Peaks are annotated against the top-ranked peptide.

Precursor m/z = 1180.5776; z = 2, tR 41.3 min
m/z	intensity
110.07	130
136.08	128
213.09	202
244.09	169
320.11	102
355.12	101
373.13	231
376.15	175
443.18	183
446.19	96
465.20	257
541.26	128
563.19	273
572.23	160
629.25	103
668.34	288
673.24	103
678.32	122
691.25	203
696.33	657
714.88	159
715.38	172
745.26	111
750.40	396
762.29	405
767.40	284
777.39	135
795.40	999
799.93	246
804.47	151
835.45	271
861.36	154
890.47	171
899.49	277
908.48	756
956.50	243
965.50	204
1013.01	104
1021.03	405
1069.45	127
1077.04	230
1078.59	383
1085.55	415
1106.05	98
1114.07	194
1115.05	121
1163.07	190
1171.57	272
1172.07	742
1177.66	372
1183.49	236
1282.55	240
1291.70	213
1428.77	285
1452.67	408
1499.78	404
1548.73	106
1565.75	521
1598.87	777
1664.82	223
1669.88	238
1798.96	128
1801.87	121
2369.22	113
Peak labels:
795.40  b8
1598.87  b16
908.48  b9
1172.07  precursor-NH3++
696.33  b7
1565.75  y15
1085.55  b21++
1452.67  y14
762.29  y7
1021.03  b20++
1499.78  b15
750.40  b15++
1078.59  b11
1177.66  b12
668.34  a7
1428.77  b14
767.40  a8
899.49  b18++
563.19  y5
1171.57  precursor-H2O++
835.45  b17++
799.93  b16++
956.50  b19++
1282.55  y12
1669.88  b17
1183.49  y11
373.13  internal NEE
1077.04  b21-NH3++
1664.82  y16
1291.70  b13
965.50  b10
691.25  y6
1114.07  b22++
443.18  internal AQNE
715.38  b14++ 13C
890.47  b9-H2O
244.09  internal NE
714.88  b14++
861.36  y8
777.39  b8-H2O
110.07  H immonium
541.26  b6-H2O
1069.45  y10
678.32  b7-H2O
1801.87  y17
745.26  y7-NH3
1548.73  y15-NH3
673.24  y6-H2O
320.11  y3
355.12  internal NEE-H2O
Putative peptide: LSGTEAHVLGLVNHAVAQNEEGD
Match probability: 99%
Could also be: none close
PTMs: none | Monoisotopic mass: 2359.1404 Da | Error: +0.1 ppm | Bonds covered: 17 of 22 | Source protein: Enoyl-CoA hydratase domain-containing protein 2, mitochondrial (ECHDC2, Q86YB7) | Protein positions: 196-218 | Neutral mass: 2359.141 Da | Residues the ladder does not order: L1-A6

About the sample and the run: Source species: Homo sapiens. Spectra were acquired by HCD fragmentation.